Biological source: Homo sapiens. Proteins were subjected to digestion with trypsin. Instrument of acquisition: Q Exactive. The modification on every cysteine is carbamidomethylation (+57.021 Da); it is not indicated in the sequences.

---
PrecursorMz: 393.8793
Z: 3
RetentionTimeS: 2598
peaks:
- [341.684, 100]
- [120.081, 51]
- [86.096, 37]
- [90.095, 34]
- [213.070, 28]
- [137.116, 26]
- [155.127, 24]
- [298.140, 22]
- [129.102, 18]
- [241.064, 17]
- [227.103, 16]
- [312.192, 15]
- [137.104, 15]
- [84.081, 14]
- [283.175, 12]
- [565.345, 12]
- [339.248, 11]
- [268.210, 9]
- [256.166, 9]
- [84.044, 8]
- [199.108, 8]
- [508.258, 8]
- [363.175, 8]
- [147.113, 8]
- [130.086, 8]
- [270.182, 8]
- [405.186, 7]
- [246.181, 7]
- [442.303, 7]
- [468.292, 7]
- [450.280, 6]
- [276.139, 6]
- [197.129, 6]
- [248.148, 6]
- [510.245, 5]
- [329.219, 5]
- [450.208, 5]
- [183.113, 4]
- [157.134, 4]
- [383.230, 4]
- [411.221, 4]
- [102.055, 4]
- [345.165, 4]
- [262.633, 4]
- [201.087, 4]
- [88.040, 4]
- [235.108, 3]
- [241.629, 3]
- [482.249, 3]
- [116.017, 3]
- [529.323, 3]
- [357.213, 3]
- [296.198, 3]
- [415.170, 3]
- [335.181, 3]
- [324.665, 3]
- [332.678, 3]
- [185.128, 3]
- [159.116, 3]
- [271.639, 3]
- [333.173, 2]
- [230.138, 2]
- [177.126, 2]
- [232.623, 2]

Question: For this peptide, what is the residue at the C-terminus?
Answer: Lysine [K].

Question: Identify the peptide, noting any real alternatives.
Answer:
* EK(+8.01)DFSPEALK(+8.01) (0.99)

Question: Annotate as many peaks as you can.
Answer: 84.044 (imm(E-H2O)) | 86.096 (imm(L/I)) | 88.040 (imm(D)) | 102.055 (a1+) | 120.081 (imm(F)) | 137.116 (y1-H2O+) | 155.127 (y1+) | 248.148 (b2-H2O+) | 268.210 (y2+) | 283.175 (y5++) | 298.140 (internal-PEA) | 339.248 (y3+) | 363.175 (b3-H2O+) | 411.221 (internal-PEAL) | 450.280 (y4-H2O+) | 468.292 (y4+) | 510.245 (b4-H2O+) | 565.345 (y5+)

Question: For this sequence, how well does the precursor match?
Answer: Computed m/z 393.8791, giving +0.6 ppm error.

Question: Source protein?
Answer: Eukaryotic translation initiation factor 3 subunit H (EIF3H, O15372), residues 179 to 188.

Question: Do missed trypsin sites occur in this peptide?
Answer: No missed cleavages.